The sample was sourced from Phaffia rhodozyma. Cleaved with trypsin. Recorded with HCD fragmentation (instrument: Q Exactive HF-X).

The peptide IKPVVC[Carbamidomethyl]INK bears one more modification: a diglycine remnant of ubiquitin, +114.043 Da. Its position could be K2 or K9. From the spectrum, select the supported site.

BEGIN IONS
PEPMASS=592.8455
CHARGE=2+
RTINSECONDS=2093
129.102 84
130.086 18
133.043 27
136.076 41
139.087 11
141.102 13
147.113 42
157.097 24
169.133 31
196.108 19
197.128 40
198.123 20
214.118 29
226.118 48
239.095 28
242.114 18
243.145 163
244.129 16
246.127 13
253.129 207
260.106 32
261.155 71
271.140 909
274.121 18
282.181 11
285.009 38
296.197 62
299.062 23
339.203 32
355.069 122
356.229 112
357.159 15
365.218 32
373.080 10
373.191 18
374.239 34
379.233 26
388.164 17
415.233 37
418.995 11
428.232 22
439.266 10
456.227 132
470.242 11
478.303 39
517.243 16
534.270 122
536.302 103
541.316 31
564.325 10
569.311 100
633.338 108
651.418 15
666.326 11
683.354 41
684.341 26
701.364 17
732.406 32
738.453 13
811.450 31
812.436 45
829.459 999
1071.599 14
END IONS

The site is K2: IK[GG]PVVC[Carbamidomethyl]INK. Checked against b2 at 356.229, y4 at 534.270 and y7 at 829.459: K2 fits, no fit for K9.

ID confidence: 99%
Explained peaks: 129.10 y1-18; 130.09 y1-17; 133.04 imm. C(cam); 147.11 y1; 169.13 int PV-28; 197.13 int PV; 243.15 y2-18; 244.13 y2-17; 246.13 int C[Carbamidomethyl]I-28; 260.11 int VC[Carbamidomethyl]; 261.16 y2; 274.12 int C[Carbamidomethyl]I; 296.20 int PVV; 339.20 b2-17; 356.23 b2; 373.19 int VC[Carbamidomethyl]I; 374.24 y3; 388.16 int C[Carbamidomethyl]IN; 415.23 y7^2; 439.27 int K[GG]PV; 456.23 int PVVC[Carbamidomethyl]; 517.24 y4-17; 534.27 y4; 536.30 y8^2; 569.31 int PVVC[Carbamidomethyl]I; 633.34 y5; 651.42 b5; 683.35 int PVVC[Carbamidomethyl]IN; 732.41 y6; 811.45 b6; 812.44 y7-17; 829.46 y7; 1071.60 y8